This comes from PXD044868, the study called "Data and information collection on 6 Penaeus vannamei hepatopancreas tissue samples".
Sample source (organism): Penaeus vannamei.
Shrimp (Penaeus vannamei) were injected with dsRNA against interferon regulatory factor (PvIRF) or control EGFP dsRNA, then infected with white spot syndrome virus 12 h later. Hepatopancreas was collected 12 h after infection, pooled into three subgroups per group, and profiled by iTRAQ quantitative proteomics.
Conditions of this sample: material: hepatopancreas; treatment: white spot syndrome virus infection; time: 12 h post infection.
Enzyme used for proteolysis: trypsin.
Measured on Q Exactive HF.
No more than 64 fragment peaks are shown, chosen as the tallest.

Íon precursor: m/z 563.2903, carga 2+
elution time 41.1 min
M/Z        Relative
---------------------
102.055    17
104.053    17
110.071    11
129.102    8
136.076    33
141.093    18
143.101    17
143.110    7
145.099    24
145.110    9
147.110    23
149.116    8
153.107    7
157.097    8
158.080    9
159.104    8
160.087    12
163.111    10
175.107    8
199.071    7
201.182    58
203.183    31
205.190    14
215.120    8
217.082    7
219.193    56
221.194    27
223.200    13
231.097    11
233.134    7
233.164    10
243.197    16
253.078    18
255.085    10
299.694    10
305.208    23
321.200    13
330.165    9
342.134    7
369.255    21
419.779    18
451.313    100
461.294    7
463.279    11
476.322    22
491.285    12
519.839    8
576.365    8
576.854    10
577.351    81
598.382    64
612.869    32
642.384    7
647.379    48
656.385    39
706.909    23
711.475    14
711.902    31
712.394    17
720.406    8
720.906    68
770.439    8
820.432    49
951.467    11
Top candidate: [+304.2054]-GTLEDMVG
Est. probability: 0.40
Marked peaks: 102.06 = imm(E); 104.05 = imm(M); 157.10 = y2-H2O; 175.11 = y2; 463.28 = b2; 576.37 = b3; 820.43 = b5; 951.47 = b6